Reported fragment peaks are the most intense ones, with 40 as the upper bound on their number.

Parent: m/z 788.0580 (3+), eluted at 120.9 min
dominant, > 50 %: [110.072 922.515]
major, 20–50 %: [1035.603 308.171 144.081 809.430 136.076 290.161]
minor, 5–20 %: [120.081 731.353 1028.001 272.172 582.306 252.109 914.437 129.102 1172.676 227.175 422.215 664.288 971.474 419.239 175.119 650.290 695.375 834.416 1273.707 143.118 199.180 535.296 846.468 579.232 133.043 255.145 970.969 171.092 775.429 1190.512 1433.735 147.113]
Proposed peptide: GLHNLC(cam)AYC(cam)THILNLYFPR
Posterior probability: 99%
Molecular formula: C107H160N30O27S2 | Mass error: +0.5 ppm | Cleavages seen: 15 of 18 | Protein match: Metaxin-1 (Mtx1, P47802) | Order not fixed by the main ion series: G1-L2, A7-Y8, N14-L15
Annotation: imm H = 110.072, imm F = 120.081, imm C(cam) = 133.043, imm Y = 136.076, a2 = 143.118, y1 = 175.119, int. IL-CO = 199.180, int. IL = 227.175, int. HN = 252.109, y2-NH3 = 255.145, y2 = 272.172, b3-H2O = 290.161, b3 = 308.171, y3 = 419.239, b4 = 422.215, b5 = 535.296, y4 = 582.306, b11++ = 664.288, y17+++ = 731.353, y6 = 809.430, y13++ = 834.416, y14++ = 914.437, y7 = 922.515, y15++ = 970.969, y15++ iso1 = 971.474, y16++ = 1028.001, y8 = 1035.603, b10 = 1190.512, y10 = 1273.707, y11 = 1433.735

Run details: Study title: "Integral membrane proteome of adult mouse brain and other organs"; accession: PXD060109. Source organism: Mus musculus. Membrane preparations extracted with 100 mM Na2CO3 pH 11, pellets solubilized in ComplexioLyte91, short SDS-PAGE, in-gel tryptic digestion; nanoLC C18 reversed-phase, LTQ Orbitrap XL (also Q Exactive HF-X), label-free quantification. The sample: genotype: wild type; material: kidney; extract: integral membrane fraction (carbonate-extracted); time: adult. Peptides were produced with trypsin as the protease.